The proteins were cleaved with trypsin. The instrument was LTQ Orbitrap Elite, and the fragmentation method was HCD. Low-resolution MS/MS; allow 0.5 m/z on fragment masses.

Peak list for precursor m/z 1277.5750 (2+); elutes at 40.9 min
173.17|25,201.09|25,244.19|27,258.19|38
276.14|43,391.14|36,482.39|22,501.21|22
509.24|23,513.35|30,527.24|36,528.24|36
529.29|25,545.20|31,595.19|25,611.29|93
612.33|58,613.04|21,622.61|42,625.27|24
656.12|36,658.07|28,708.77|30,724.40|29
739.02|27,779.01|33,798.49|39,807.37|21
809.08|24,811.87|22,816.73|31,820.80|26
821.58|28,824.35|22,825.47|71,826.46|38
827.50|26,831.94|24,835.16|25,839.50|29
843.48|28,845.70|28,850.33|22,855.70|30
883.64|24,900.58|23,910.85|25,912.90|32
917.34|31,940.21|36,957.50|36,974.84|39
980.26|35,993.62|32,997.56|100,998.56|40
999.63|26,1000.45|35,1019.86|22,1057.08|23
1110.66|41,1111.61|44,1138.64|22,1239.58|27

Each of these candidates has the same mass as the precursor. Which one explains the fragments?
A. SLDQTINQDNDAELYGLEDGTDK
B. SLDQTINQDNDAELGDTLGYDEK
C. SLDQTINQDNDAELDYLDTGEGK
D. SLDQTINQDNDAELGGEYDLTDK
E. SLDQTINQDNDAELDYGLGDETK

Answer: B
The matched b and y ions number 9 for A, 15 for B, 9 for C, 11 for D and 9 for E.

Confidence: 99%
Fragment assignments: y2 at 276.14; y3 at 391.14; y5 at 611.29; y6 at 724.40; y7 at 825.47; y9 at 997.56; y10 at 1110.66; y11 at 1239.58; y12^2 at 656.12; b2 at 201.09; b5 at 545.20; b8 at 900.58; y7-H2O at 807.37; b5-H2O at 527.24; b5-NH3 at 528.24; b10-H2O at 1111.61; a2 at 173.17; y7 isotope at 826.46; y9 isotope at 998.56